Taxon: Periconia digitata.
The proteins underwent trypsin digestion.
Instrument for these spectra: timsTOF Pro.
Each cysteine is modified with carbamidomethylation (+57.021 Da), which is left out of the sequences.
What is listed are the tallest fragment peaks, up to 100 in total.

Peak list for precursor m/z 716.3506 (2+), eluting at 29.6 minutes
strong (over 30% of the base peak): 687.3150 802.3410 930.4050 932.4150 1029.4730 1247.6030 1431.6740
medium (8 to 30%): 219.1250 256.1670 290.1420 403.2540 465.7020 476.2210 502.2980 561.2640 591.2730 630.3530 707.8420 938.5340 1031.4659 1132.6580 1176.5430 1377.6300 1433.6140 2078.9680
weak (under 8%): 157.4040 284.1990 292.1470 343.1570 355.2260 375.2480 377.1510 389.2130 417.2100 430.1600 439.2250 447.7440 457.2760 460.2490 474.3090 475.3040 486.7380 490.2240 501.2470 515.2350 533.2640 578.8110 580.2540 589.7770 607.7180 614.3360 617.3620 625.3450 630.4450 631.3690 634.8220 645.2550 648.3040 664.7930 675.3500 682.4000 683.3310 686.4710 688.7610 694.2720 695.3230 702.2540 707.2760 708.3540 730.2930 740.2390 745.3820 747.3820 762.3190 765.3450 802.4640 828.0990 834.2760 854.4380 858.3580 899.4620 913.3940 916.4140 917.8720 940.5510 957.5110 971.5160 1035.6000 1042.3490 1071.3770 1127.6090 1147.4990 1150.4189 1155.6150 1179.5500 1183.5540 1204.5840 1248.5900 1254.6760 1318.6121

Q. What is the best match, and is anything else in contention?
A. LAAFVQDPNWDR, near certain

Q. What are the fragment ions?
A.
- 256.1670: b3
- 290.1420: y2
- 343.1570: int(VQD)
- 389.2130: int(AAFV)
- 465.7020: y7²⁺
- 476.2210: y3
- 490.2240: int(FVQD)
- 502.2980: b5
- 515.2350: y8²⁺
- 580.2540: y9-NH3²⁺
- 630.3530: b6
- 687.3150: y5
- 707.8420: precursor-NH3²⁺
- 745.3820: b7
- 802.3410: y6
- 913.3940: y7-NH3
- 930.4050: y7
- 1029.4730: y8
- 1176.5430: y9
- 1318.6121: y11

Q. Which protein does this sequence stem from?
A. Sorting nexin-3 (PDIGIT_LOCUS8898, A0A9W4XWD1), residues 128 to 139.

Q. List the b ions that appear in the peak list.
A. b3, b5, b6 and b7.

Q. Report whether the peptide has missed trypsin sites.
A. The peptide contains none.

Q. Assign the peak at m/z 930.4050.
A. The m/z 930.4050 peak is y7, meaning the last 7 residues (QDPNWDR), charge 1+.